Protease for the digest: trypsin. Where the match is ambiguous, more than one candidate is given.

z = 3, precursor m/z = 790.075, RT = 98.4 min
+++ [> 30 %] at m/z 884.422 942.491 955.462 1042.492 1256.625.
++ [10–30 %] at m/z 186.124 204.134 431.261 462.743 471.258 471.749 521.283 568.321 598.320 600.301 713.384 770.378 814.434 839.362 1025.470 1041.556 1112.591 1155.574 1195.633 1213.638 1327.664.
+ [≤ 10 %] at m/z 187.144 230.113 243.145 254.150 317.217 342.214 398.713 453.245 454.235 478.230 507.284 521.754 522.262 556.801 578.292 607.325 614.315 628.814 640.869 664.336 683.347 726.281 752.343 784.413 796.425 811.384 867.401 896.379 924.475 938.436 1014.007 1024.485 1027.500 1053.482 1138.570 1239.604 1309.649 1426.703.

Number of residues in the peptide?
Its length is 23 residues.

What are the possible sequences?
- VGGKEEITQVATISANSDHNIGK 99%

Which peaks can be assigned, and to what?
186.12 a3; 204.13 y2; 230.11 int. TQ; 243.15 int. GGK; 317.22 y3; 342.21 b4; 398.71 b8-H2O++; 431.26 y4; 453.25 b5-H2O; 454.24 b5-NH3; 462.74 b9-H2O++; 471.26 b5; 471.75 b9++; 478.23 y9++; 521.28 b10++; 521.75 y10++; 556.80 b11++; 568.32 y5; 578.29 y11++; 598.32 b12-H2O++; 600.30 b6; 607.33 b12++; 628.81 y12++; 664.34 y13++; 683.35 y6; 713.38 b7; 770.38 y7; 796.43 b8-H2O; 814.43 b8; 867.40 y8-NH3; 884.42 y8; 924.48 b9-H2O; 938.44 y9-NH3; 942.49 b9; 955.46 y9; 1014.01 y19++; 1024.49 y10-H2O; 1025.47 y10-NH3; 1041.56 b10; 1042.49 y10; 1112.59 b11; 1155.57 y11; 1195.63 b12-H2O; 1213.64 b12; 1239.60 y12-NH3; 1256.63 y12; 1309.65 y13-H2O; 1327.66 y13